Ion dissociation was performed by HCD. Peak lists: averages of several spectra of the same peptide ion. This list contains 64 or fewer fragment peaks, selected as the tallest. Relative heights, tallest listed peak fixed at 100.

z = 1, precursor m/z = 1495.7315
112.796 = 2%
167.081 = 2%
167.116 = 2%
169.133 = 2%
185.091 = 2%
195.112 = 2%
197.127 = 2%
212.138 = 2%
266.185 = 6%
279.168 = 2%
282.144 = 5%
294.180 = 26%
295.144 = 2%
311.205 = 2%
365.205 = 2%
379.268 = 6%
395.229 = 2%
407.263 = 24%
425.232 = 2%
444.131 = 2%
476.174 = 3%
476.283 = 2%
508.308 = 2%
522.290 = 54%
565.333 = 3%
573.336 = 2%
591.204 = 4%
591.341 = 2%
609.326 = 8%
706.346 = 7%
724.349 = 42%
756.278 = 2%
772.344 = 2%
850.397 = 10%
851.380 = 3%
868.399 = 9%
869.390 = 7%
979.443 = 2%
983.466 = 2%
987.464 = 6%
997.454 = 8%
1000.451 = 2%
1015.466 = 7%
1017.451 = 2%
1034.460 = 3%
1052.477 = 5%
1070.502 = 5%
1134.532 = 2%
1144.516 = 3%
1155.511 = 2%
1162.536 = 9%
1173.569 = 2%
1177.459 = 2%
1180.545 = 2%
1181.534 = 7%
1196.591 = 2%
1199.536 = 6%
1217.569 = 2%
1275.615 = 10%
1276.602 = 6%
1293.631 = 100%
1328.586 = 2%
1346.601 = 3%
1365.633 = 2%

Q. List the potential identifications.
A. TTPPVLDSDGSFFL (confident, 99%)

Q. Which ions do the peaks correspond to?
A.
ion	m/z
y2	279.17
y7	772.34
y9	1000.45
y11	1196.59
y12	1293.63
b10	983.47
b11	1070.50
b12	1217.57
y8-H2O	869.39
y12-H2O	1275.62
b11-H2O	1052.48
b12-H2O	1199.54
b13-H2O	1346.60
int PPV	294.18
int TPPV	395.23
int PPVL	407.26
int PVLD	425.23
int PPVLD	522.29
int PPVLDS	609.33
y12-H2O iso1	1276.60